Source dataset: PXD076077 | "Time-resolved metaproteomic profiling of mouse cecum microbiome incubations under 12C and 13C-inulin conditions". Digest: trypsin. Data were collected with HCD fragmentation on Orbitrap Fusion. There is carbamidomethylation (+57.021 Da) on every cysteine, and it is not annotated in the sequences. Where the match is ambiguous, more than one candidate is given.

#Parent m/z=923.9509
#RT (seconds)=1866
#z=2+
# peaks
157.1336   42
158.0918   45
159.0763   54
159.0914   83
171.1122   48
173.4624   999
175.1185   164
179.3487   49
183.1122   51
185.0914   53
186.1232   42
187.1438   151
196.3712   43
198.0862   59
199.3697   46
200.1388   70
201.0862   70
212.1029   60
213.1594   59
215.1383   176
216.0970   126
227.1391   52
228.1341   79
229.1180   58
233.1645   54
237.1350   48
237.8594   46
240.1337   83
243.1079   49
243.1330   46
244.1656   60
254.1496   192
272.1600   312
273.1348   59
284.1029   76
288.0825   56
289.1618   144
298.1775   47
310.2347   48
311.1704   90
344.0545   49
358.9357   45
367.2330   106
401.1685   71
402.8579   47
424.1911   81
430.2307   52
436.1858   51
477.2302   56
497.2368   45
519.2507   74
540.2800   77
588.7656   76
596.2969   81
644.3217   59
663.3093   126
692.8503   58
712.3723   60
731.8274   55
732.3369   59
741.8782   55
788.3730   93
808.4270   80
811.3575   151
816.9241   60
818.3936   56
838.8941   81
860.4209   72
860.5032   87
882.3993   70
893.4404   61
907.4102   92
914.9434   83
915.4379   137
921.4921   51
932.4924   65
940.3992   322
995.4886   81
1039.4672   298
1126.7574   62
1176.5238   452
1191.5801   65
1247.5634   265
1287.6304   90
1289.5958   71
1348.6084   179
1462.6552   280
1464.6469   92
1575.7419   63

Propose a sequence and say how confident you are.
GITINTAHVEYQ[+0.9840]TENR
ID confidence: highly likely, 95%

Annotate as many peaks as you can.
y9 = 1176.52; y7 = 940.40; b3 = 272.16; y8 = 1039.47; y12 = 1462.66; y10 = 1247.56; b3-H2O = 254.15; y11 = 1348.61; internal IT = 215.14; y1 = 175.12; y6 = 811.36; internal IT-CO = 187.14; y2 = 289.16; precursor-NH3²⁺ = 915.44; internal NT = 216.10; b4-H2O = 367.23; y13²⁺ = 788.37; precursor-H2O²⁺ = 914.94; y14²⁺ = 838.89; internal NTAH = 424.19; b8 = 808.43; internal IN = 228.13; y9²⁺ = 588.77; y4 = 519.25; internal IN-CO = 200.14; y13 = 1575.74; a3 = 244.17; internal NT-H2O = 198.09; internal VE = 229.12; y12²⁺ = 731.83; internal TINT = 430.23; b2 = 171.11; internal HV = 237.14; y1-NH3 = 158.09

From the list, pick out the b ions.
b2, b3 and b8.